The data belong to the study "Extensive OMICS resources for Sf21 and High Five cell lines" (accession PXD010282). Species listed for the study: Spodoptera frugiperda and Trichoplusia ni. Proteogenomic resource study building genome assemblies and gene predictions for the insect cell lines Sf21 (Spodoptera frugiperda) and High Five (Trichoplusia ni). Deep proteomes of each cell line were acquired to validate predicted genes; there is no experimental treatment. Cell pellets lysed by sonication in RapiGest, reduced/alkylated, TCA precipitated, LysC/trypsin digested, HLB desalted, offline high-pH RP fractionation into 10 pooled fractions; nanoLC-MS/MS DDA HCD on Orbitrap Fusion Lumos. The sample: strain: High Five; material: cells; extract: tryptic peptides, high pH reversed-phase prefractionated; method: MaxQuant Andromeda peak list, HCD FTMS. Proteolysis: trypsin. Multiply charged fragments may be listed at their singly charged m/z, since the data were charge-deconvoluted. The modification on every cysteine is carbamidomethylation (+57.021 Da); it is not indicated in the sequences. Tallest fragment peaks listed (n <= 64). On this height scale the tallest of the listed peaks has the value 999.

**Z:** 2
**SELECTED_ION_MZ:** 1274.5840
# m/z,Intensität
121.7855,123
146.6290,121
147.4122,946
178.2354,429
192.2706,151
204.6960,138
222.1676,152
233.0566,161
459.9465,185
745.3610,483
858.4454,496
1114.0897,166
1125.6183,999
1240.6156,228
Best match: MSSSVQQDTSEQDPAVIQANEQR
Confidence: 60%
Precursor neutral mass: 2547.153 Da
Ion assignments:
1125.6183	y10
858.4454	y7
745.3610	y6
1240.6156	y11